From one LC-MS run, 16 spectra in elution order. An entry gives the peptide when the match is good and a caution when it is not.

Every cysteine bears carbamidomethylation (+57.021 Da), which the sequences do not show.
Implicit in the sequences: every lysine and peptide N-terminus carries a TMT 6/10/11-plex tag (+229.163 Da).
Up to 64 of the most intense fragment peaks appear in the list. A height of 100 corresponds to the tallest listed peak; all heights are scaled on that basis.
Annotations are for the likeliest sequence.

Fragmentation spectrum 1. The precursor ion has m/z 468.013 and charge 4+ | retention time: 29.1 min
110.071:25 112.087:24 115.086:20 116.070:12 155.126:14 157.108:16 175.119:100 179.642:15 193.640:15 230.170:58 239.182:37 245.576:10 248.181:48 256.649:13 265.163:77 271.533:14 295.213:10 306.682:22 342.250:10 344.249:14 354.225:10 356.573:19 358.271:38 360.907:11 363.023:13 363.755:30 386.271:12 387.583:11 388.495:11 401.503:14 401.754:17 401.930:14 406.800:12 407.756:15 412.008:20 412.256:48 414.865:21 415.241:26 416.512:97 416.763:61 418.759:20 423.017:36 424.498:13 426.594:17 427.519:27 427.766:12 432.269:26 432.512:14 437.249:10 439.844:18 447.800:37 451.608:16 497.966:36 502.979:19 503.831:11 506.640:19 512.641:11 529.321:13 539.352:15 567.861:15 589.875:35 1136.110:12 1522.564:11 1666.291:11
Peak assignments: 175.119 [y1], 265.163 [y4++], 230.170 [cleaved tag], 447.800 [b4-NH3++], 363.755 [b2-NH3++], 432.269 [y3], 415.241 [y3-NH3], 112.087 [imm(R-NH3)], 306.682 [y5-H3PO4++], 157.108 [y1-H2O], 193.640 [b1++], 529.321 [y4], 256.649 [y4-NH3++], 386.271 [b1]
Possible sequences: {"RKPAM[+15.9949]TT[+79.9663]PTRR": 0.95}
Modifications: oxidation on M5 and phosphorylation on T7
Elemental formula: C70[13C]8H140N23[15N]2O23PS
Monoisotopic mass: 1868.0221 Da
Backbone bonds with an ion: 4 of 10
Organism: Homo sapiens
Neutral mass: 1868.023 Da

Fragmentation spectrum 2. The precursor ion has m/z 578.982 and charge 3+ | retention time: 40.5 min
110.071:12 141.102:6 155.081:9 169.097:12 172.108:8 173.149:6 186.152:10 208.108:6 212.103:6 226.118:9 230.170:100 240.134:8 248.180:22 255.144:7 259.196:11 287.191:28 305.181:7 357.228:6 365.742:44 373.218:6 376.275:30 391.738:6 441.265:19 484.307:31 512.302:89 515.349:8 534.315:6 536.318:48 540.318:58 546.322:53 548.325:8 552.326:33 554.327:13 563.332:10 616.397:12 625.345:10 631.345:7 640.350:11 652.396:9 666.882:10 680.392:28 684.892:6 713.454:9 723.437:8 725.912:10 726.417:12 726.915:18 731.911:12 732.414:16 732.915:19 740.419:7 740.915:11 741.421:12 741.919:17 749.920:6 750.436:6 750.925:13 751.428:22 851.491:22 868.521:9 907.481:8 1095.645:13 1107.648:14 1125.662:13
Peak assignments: 230.170 [cleaved tag], 512.302 [b4], 546.322 [precursor-H3PO4+++], 365.742 [y4++], 484.307 [a4], 376.275 [y1], 680.392 [b6], 287.191 [b1], 751.428 [b7], 441.265 [b3], 1125.662 [y9-H3PO4], 616.397 [y3-NH3], 259.196 [a1], 563.332 [y9-H3PO4++], 652.396 [a6], 226.118 [internal-PGA], 713.454 [y4-NH3], 240.134 [internal-APA], 907.481 [b9-H3PO4], 515.349 [y2-NH3], 723.437 [a7], 631.345 [b12-H3PO4++], 357.228 [y4-NH3++]
Possible sequences: {"GPGAPAASS[+79.9663]PTRK": 0.80, "GPGAPAAS[+79.9663]SPTRK": 0.15}
The site of the modification is ambiguous.
Organism: Homo sapiens
Neutral mass: 1733.924 Da

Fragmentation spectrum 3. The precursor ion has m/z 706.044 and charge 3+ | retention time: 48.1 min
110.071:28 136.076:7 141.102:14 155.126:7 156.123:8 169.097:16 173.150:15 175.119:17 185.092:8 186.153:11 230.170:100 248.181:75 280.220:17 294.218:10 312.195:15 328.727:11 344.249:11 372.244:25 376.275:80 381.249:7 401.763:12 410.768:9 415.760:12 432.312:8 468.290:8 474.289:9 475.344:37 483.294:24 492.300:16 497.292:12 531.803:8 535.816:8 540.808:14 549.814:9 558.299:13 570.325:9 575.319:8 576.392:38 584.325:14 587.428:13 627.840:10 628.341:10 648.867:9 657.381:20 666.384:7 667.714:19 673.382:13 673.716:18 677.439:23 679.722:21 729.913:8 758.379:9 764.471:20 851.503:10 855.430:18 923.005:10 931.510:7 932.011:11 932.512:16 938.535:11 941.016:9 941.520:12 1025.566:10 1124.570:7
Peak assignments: 230.170 [cleaved tag], 376.275 [y1], 576.392 [y3], 475.344 [y2], 372.244 [b3-H3PO4++], 677.439 [y4], 764.471 [y5], 673.716 [precursor-H3PO4+++ isotope], 584.325 [b7-H3PO4++], 540.808 [b6-H3PO4++], 673.382 [precursor-H3PO4+++], 587.428 [b1], 415.760 [b4-H3PO4++], 497.292 [b5-H3PO4++], 938.535 [y7], 328.727 [b2-H3PO4++], 851.503 [y6], 1025.566 [y8], 628.341 [b8-H3PO4++ isotope], 627.840 [b8-H3PO4++], 294.218 [b1++], 136.076 [imm(Y)]
Possible sequences: {"KS[+79.9663]SSYSSSSTTVK": 0.70, "KSS[+79.9663]SYSSSSTTVK": 0.20, "KSSS[+79.9663]YSSSSTTVK": 0.05}
The site of the modification is ambiguous.
Organism: Homo sapiens
Neutral mass: 2115.110 Da

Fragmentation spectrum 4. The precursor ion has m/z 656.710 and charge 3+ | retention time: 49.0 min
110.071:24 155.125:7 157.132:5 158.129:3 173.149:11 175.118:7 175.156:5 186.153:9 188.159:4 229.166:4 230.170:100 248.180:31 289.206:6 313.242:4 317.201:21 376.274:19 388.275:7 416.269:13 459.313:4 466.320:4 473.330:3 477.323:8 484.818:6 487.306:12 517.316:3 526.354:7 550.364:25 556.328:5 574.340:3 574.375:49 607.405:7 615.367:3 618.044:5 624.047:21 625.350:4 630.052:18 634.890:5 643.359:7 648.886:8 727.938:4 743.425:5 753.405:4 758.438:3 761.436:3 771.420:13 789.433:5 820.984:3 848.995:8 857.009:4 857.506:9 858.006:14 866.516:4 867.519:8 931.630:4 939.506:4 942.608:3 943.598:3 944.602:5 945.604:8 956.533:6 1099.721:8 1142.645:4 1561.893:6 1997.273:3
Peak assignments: 230.170 [cleaved tag], 574.375 [y3], 550.364 [y6++], 624.047 [precursor-H3PO4+++], 317.201 [b1], 376.274 [y1], 416.269 [b2], 771.420 [b6-H3PO4], 487.306 [b3], 648.886 [b9-H3PO4++], 477.323 [y2], 1099.721 [y6], 526.354 [internal-PAK], 643.359 [b5-H3PO4], 388.275 [a2], 289.206 [a1], 556.328 [b4-H2O], 727.938 [y10-H3PO4++], 931.630 [y4], 459.313 [a3], 466.320 [y4++], 939.506 [b8-H3PO4], 574.340 [b4]
Possible sequences: {"SVASS[+79.9663]QPAKPTK": 0.90, "SVAS[+79.9663]SQPAKPTK": 0.10}
The site of the modification is ambiguous.
Modifications: phosphorylation on S5
Elemental formula: C75[13C]12H150N18[15N]3O27P
Monoisotopic mass: 1967.1061 Da
Backbone bonds with an ion: 9 of 11
Organism: Homo sapiens
Neutral mass: 1967.108 Da

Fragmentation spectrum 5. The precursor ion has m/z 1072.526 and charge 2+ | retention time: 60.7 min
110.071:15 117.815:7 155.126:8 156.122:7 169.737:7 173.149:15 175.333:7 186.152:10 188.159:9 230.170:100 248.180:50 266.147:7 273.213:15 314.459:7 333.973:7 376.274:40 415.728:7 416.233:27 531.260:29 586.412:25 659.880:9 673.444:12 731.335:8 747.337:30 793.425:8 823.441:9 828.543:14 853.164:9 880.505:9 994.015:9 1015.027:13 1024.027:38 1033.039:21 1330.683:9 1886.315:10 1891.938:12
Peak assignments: 230.170 [cleaved tag], 376.274 [y1], 747.337 [b5], 531.260 [b3], 416.233 [b2], 586.412 [y3], 273.213 [a1], 673.444 [y4]
Possible sequences: {"ADDTDS[+79.9663]QSWRSPLK": 0.45, "ADDTDSQS[+79.9663]WRSPLK": 0.35, "ADDTDSQSWRS[+79.9663]PLK": 0.05}
The site of the modification is ambiguous.
Organism: Homo sapiens
Neutral mass: 2143.037 Da

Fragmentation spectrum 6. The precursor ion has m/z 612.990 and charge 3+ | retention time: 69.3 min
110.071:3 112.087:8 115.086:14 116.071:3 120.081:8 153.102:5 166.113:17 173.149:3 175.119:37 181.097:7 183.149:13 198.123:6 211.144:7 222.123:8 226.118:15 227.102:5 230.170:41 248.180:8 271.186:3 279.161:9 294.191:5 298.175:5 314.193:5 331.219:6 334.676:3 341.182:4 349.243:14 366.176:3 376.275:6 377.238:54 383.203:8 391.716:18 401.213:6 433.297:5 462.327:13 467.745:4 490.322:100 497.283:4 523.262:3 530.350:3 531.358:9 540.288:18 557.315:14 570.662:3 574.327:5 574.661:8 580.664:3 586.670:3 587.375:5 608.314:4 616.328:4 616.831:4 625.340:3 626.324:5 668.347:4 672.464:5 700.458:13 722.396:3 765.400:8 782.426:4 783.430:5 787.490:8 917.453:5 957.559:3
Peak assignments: 490.322 [b2], 377.238 [b1], 230.170 [cleaved tag], 175.119 [y1], 391.716 [y6++], 540.288 [y4-NH3], 166.113 [y2++], 226.118 [internal-PQ], 557.315 [y4], 349.243 [a1], 183.149 [internal-LP-CO], 700.458 [b4], 462.327 [a2], 279.161 [y4++], 222.123 [y3-NH3++], 765.400 [y6-NH3], 112.087 [imm(R-NH3)], 383.203 [y6-NH3++], 120.081 [imm(F)], 787.490 [b5], 211.144 [internal-LP], 198.123 [internal-PQ-CO], 331.219 [y2], 587.375 [b3], 672.464 [a4], 227.102 [internal-PE], 314.193 [y2-NH3], 298.175 [internal-PIS], 782.426 [y6], 608.314 [internal-PQPER], 668.347 [y5-NH3], 957.559 [b7-H3PO4], 625.340 [y11-H3PO4++], 334.676 [y5-NH3++]
Possible sequences: {"FLPISST[+79.9663]PQPERR": 0.70, "FLPISS[+79.9663]TPQPERR": 0.25}
The site of the modification is ambiguous.
Organism: Homo sapiens
Neutral mass: 1835.948 Da

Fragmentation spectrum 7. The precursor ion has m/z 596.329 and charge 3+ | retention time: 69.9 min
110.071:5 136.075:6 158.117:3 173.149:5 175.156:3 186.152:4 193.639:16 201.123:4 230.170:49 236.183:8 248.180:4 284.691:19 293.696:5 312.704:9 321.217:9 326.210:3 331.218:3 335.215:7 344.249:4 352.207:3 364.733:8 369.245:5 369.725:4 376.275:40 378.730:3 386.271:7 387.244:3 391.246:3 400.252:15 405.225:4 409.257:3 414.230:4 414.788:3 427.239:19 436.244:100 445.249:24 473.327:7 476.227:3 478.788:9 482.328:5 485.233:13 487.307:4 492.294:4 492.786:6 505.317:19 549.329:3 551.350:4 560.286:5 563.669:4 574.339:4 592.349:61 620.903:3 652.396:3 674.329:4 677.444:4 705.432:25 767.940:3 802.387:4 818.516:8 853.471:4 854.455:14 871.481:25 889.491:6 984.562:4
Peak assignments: 436.244 [b6-H3PO4++], 592.349 [y3], 230.170 [cleaved tag], 376.275 [y1], 705.432 [y4], 871.481 [b6-H3PO4], 505.317 [y2], 284.691 [b3-H3PO4++], 193.639 [b1++], 485.233 [b6++], 818.516 [y5], 386.271 [b1], 335.215 [b4-H3PO4++], 492.786 [b7-H3PO4++], 482.328 [b2-NH3], 487.307 [y2-H2O], 574.339 [y3-H2O], 984.562 [b7-H3PO4], 201.123 [internal-LS], 563.669 [precursor-H3PO4+++], 378.730 [b5-H3PO4++], 476.227 [b6-H2O++], 549.329 [b8-H3PO4++]
Possible sequences: {"RIS[+79.9663]TSDILSEK": 0.75, "RIST[+79.9663]SDILSEK": 0.20}
The site of the modification is ambiguous.
Organism: Homo sapiens
Neutral mass: 1785.965 Da

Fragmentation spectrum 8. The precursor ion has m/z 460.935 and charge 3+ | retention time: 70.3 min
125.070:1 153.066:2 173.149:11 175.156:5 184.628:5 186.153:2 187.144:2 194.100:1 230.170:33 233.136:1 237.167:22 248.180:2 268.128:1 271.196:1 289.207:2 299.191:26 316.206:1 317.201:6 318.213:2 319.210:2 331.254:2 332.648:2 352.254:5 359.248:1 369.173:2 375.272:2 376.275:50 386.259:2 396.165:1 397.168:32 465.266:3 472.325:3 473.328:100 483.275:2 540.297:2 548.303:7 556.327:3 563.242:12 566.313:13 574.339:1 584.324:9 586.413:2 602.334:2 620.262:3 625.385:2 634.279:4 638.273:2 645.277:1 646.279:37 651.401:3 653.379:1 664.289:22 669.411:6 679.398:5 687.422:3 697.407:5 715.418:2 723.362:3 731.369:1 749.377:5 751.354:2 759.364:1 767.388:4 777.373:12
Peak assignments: 473.328 [y2], 376.275 [y1], 230.170 [cleaved tag], 397.168 [b1], 664.289 [b4-H2O], 237.167 [y2++], 777.373 [b5-H2O], 563.242 [b3-H2O], 584.324 [b4-H3PO4], 697.407 [b5-H3PO4], 369.173 [a1], 483.275 [b3-H3PO4], 586.413 [y3], 359.248 [y1-NH3]
Possible sequences: {"S[+79.9663]PSTLLPK": 0.98}
Modifications: phosphorylation on S1
Elemental formula: C54[13C]8H108N11[15N]2O19P
Monoisotopic mass: 1379.7831 Da
Backbone bonds with an ion: 4 of 7
Organism: Homo sapiens
Neutral mass: 1379.783 Da

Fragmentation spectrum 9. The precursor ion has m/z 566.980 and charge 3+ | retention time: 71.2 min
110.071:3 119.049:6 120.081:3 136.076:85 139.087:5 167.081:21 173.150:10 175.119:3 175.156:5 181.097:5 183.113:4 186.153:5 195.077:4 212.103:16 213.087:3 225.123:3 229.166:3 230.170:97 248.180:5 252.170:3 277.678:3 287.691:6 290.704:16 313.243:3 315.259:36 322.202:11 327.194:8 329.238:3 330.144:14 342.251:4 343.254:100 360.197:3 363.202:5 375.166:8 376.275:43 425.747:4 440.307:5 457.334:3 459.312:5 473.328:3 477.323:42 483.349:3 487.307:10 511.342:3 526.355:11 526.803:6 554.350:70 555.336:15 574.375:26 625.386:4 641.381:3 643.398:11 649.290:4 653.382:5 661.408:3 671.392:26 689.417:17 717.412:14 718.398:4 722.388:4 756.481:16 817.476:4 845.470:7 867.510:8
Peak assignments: 343.254 [b1], 230.170 [cleaved tag], 136.076 [imm(Y)], 554.350 [b3], 376.275 [y1], 477.323 [y2], 315.259 [a1], 574.375 [y3], 689.417 [a4], 756.481 [y5-H3PO4], 212.103 [internal-PN], 717.412 [b4], 526.355 [a3], 643.398 [y4-H3PO4], 322.202 [y4-H3PO4++], 375.166 [internal-PNY], 845.470 [b5], 287.691 [y3++], 440.307 [b2], 459.312 [y2-H2O], 817.476 [a5]
Possible sequences: {"IPNYQLS[+79.9663]PTK": 0.99}
Modifications: phosphorylation on S7
Elemental formula: C69[13C]8H126N15[15N]2O23P
Monoisotopic mass: 1697.9159 Da
Backbone bonds with an ion: 8 of 9
Organism: Homo sapiens
Neutral mass: 1697.918 Da

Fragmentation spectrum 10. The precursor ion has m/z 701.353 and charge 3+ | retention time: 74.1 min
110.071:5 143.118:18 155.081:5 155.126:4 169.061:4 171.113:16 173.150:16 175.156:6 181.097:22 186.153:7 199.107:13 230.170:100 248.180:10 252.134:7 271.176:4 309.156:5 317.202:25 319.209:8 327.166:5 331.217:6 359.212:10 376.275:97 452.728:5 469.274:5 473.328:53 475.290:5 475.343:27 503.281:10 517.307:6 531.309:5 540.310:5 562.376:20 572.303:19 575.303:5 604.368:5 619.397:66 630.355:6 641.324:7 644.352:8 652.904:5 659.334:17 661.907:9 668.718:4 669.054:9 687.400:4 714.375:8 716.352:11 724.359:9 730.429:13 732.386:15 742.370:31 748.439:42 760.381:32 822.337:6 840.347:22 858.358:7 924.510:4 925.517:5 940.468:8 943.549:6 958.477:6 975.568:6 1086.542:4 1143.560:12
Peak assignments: 230.170 [cleaved tag], 376.275 [y1], 619.397 [y4], 748.439 [y5], 760.381 [b5-H3PO4], 475.343 [y2], 317.202 [b1], 840.347 [b5-H2O], 181.097 [internal-TP-H2O], 562.376 [y3], 572.303 [b3-H3PO4], 143.118 [internal-GI-CO], 659.334 [b4-H3PO4], 171.113 [internal-GI], 730.429 [y5-H2O], 199.107 [internal-TP], 1143.560 [b10-H3PO4], 503.281 [b2], 858.358 [b5], 958.477 [b7-H3PO4], 975.568 [y8], 475.290 [a2], 327.166 [internal-PTAG], 1086.542 [b9-H3PO4]
Possible sequences: {"SWS[+79.9663]STPTAGGIEGSVK": 0.75, "SWSS[+79.9663]TPTAGGIEGSVK": 0.05, "SWSST[+79.9663]PTAGGIEGSVK": 0.05}
The site of the modification is ambiguous.
Organism: Homo sapiens
Neutral mass: 2101.037 Da

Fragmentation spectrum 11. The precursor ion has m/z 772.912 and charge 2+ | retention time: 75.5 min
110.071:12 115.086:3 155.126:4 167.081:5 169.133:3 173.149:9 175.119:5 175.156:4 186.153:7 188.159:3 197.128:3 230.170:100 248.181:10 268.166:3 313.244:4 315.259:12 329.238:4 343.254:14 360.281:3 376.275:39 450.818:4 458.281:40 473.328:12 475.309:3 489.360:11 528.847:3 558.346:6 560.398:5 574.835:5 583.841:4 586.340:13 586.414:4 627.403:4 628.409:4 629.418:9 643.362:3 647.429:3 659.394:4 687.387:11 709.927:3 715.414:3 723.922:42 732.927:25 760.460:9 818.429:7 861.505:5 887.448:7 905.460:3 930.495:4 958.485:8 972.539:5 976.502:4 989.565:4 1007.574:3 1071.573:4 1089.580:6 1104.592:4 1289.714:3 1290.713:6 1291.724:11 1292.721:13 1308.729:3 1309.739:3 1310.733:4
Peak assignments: 230.170 [cleaved tag], 723.922 [precursor-H3PO4++], 458.281 [b2], 376.275 [y1], 343.254 [b1], 586.340 [b3], 315.259 [a1], 489.360 [y2], 687.387 [b4], 760.460 [y5-H3PO4], 629.418 [y4-H3PO4], 958.485 [b7-H3PO4], 887.448 [b6-H3PO4], 818.429 [b5], 558.346 [a3], 861.505 [y6-H3PO4], 560.398 [y3], 659.394 [a4], 1104.592 [y8-H3PO4], 1071.573 [b8-H3PO4], 989.565 [y7-H3PO4]
Possible sequences: {"LDQTMS[+79.9663]ALK": 0.99}
Modifications: phosphorylation on S6
Elemental formula: C58[13C]8H116N13[15N]2O22PS
Monoisotopic mass: 1543.8087 Da
Backbone bonds with an ion: 8 of 8
Organism: Homo sapiens
Neutral mass: 1543.809 Da

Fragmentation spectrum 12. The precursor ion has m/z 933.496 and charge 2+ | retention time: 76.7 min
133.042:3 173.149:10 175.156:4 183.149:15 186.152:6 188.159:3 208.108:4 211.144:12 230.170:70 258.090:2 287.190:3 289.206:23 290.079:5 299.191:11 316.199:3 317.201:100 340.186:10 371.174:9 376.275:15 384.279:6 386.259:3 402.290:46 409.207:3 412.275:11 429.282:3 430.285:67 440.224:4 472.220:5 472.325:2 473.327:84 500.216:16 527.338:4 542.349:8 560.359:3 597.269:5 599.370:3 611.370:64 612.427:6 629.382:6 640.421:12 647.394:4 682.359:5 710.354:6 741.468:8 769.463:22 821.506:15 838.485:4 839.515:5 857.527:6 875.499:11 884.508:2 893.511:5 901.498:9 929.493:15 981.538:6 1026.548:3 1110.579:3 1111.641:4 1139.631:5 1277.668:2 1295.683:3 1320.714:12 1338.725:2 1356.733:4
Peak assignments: 317.201 [b1], 473.327 [y2], 230.170 [cleaved tag], 430.285 [b2], 402.290 [a2], 289.206 [a1], 769.463 [b5], 500.216 [internal-PLEC], 183.149 [internal-IP-CO], 376.275 [y1], 929.493 [b6], 640.421 [b4], 211.144 [internal-IP], 412.275 [b2-H2O], 340.186 [internal-PLE], 371.174 [internal-CPL], 901.498 [a6], 741.468 [a5], 542.349 [y3-H2O], 612.427 [a4], 629.382 [y4-H3PO4], 710.354 [internal-PLECPL], 290.079 [internal-EC], 1139.631 [b8], 597.269 [internal-PLECP], 839.515 [y6-H3PO4], 527.338 [b3], 1111.641 [a8], 560.359 [y3], 1295.683 [b10-H3PO4], 133.042 [imm(C(cam))], 1026.548 [b7], 258.090 [internal-CP], 884.508 [precursor-H3PO4++], 1338.725 [y10-H3PO4]
Possible sequences: {"SIPLECPLS[+79.9663]SPK": 0.60, "SIPLECPLSS[+79.9663]PK": 0.40}
The site of the modification is ambiguous.
Organism: Homo sapiens
Neutral mass: 1864.977 Da

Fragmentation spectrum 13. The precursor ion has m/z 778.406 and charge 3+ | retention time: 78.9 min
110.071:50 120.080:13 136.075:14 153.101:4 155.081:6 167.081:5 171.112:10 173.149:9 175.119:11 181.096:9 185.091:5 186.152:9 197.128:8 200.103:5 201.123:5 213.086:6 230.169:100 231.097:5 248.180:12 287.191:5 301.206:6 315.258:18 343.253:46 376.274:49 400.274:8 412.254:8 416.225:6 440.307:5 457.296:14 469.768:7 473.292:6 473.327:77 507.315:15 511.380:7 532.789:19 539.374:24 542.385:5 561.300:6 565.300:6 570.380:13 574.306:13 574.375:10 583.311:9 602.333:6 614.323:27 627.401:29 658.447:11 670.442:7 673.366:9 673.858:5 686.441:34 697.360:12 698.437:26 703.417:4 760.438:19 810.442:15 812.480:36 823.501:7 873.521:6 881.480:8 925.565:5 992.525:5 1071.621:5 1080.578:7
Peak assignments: 230.169 [cleaved tag], 812.480 [b7], 627.401 [b5], 614.323 [y6], 698.437 [b6], 810.442 [y8-H3PO4], 457.296 [b3], 570.380 [b4], 697.360 [y7-H3PO4], 175.119 [y1], 881.480 [y9-H3PO4], 400.274 [b2], 670.442 [a6], 1080.578 [y11-H3PO4], 416.225 [y4], 287.191 [b1], 542.385 [a4], 925.565 [b8], 200.103 [y4-NH3++]
Possible sequences: {"GLGLGANLTEAQALT[+79.9663]PTGPSR": 0.98}
Modifications: phosphorylation on T15
Elemental formula: C94[13C]4H167N27[15N]O35P
Monoisotopic mass: 2332.1991 Da
Backbone bonds with an ion: 11 of 20
Organism: Homo sapiens
Neutral mass: 2332.196 Da

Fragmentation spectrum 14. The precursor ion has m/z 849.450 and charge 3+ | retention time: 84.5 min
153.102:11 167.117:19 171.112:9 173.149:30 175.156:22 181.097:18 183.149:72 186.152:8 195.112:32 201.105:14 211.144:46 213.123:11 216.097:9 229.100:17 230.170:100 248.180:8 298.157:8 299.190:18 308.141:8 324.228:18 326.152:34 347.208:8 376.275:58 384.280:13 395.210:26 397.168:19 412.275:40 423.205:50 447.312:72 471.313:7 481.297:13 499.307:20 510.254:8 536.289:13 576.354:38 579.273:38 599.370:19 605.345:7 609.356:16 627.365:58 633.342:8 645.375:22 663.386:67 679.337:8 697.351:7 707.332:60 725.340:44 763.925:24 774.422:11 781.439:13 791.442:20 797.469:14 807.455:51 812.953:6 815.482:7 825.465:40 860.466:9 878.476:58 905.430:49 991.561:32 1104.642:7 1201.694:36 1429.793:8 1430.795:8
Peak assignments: 230.170 [cleaved tag], 447.312 [y2], 183.149 [internal-PI-CO], 663.386 [y4], 707.332 [b4-H2O], 627.365 [b4-H3PO4], 878.476 [y6], 376.275 [y1], 423.205 [internal-PPPM], 905.430 [b6-H2O], 211.144 [internal-PI], 725.340 [b4], 412.275 [b2-H3PO4], 825.465 [b6-H3PO4], 576.354 [y3], 579.273 [b3-H2O], 1201.694 [y9], 326.152 [internal-PPM], 991.561 [y7], 195.112 [internal-PP], 763.925 [y12++], 645.375 [y4-H2O], 499.307 [b3-H3PO4], 791.442 [y5], 167.117 [internal-PP-CO], 397.168 [b1], 324.228 [internal-PIL], 229.100 [internal-PM], 201.105 [internal-PM-CO], 536.289 [internal-PPMPI], 774.422 [y5-NH3], 860.466 [y6-H2O], 216.097 [internal-SQ], 633.342 [internal-PPPMPI], 510.254 [b2], 1430.795 [y11 isotope], 1429.793 [y11], 697.351 [a4], 1104.642 [y8]
Possible sequences: {"S[+79.9663]LSQPTPPPMPILSQSEAK": 0.99}
Modifications: phosphorylation on S1
Elemental formula: C104[13C]8H187N24[15N]2O36PS
Monoisotopic mass: 2545.3269 Da
Backbone bonds with an ion: 14 of 18
Organism: Homo sapiens
Neutral mass: 2545.328 Da

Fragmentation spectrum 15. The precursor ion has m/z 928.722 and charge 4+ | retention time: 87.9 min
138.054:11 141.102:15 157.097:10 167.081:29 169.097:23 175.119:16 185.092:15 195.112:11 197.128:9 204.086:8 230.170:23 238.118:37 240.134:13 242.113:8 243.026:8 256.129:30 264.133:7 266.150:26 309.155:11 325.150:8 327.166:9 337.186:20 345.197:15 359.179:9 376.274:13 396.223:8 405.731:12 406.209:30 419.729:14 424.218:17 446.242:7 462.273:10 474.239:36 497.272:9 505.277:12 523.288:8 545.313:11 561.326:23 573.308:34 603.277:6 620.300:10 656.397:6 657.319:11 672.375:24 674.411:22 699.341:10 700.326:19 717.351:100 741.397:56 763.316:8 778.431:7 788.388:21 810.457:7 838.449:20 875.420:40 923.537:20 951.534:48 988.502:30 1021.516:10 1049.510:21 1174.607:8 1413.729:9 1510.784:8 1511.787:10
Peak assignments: 717.351 [y7], 741.397 [b5-H3PO4], 951.534 [b7-H3PO4], 875.420 [y9], 238.118 [internal-PSA-H2O], 474.239 [b2], 573.308 [b3], 256.129 [internal-PSA], 988.502 [y10], 167.081 [internal-PS-H2O], 266.150 [internal-APP], 672.375 [b4], 230.170 [cleaved tag], 169.097 [internal-AP], 1049.510 [b7], 788.388 [y8], 337.186 [internal-APPA], 838.449 [b6-H3PO4], 700.326 [y7-NH3], 424.218 [internal-PPAAS], 175.119 [y1], 345.197 [b1], 141.102 [internal-AP-CO], 185.092 [internal-PS], 240.134 [internal-PAA], 195.112 [internal-PP], 545.313 [a3], 157.097 [internal-PS-CO], 620.300 [y6], 1021.516 [a7], 699.341 [y7-H2O], 1511.787 [y16 isotope], 359.179 [y7++], 497.272 [internal-PSALQ], 327.166 [internal-PAAS], 1413.729 [y15], 242.113 [internal-GPS], 1510.784 [y16], 396.223 [internal-LQGP], 523.288 [internal-PPAASV], 1174.607 [y12], 446.242 [a2], 603.277 [y6-NH3]
Possible sequences: {"DEVVS[+79.9663]PLPSALQGPSGSLSAPPAASVISAPPSSSSR": 0.90}
Modifications: phosphorylation on S5
Elemental formula: C154[13C]4H261N41[15N]O58P
Monoisotopic mass: 3710.8607 Da
Backbone bonds with an ion: 14 of 35
Organism: Homo sapiens
Neutral mass: 3710.859 Da

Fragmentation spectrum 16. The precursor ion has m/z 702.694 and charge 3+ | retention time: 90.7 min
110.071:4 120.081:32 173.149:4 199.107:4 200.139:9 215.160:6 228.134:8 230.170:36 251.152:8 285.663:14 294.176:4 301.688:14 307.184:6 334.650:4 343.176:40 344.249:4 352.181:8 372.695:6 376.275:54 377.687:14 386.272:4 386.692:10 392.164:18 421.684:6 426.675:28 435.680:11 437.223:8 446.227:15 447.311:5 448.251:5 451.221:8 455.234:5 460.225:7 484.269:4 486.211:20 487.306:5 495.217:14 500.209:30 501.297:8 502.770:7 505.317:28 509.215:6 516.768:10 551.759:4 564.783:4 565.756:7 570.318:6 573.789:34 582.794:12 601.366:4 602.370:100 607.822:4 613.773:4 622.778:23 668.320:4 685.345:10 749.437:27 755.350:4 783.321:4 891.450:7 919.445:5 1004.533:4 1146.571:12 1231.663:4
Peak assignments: 602.370 [y3], 376.275 [y1], 343.176 [b4-H3PO4++], 230.170 [cleaved tag], 573.789 [b8-H3PO4++], 120.081 [imm(F)], 500.209 [b6-H2O++], 426.675 [b5-H2O++], 505.317 [y2], 749.437 [y4], 622.778 [b8++], 392.164 [b4++], 285.663 [b3-H3PO4++], 301.688 [y3++], 1146.571 [b8-H3PO4], 435.680 [b5++], 685.345 [b4-H3PO4], 386.692 [b5-H3PO4++], 516.768 [b7-H3PO4++], 200.139 [internal-LN-CO], 501.297 [b2], 251.152 [b2++], 228.134 [internal-LN], 565.756 [b7++], 460.225 [b6-H3PO4++], 509.215 [b6++], 570.318 [b3-H3PO4], 919.445 [b6-H3PO4], 487.306 [y2-H2O], 783.321 [b4], 386.272 [b1], 613.773 [b8-H2O++], 484.269 [b2-NH3], 334.650 [b3++]
Possible sequences: {"RDS[+79.9663]DSFLNIFPEK": 0.99}
Modifications: phosphorylation on S3
Elemental formula: C86[13C]8H147N20[15N]2O30P
Monoisotopic mass: 2105.0600 Da
Backbone bonds with an ion: 12 of 12
Organism: Homo sapiens
Neutral mass: 2105.060 Da

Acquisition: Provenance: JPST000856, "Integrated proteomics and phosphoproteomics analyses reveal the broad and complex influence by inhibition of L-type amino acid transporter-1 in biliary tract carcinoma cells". The sample was obtained from Homo sapiens. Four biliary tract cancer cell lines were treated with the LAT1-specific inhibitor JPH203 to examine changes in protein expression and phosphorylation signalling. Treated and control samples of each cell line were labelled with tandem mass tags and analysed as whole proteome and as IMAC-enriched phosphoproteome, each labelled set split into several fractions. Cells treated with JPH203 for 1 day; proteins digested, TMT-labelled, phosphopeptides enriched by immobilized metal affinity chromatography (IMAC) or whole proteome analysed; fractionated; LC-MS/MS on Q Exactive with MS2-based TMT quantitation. Conditions of this sample: strain: HuCCT1; material: biliary tract cancer cells; extract: IMAC phosphopeptide enrichment. The protease here was trypsin. MS instrument: Q Exactive.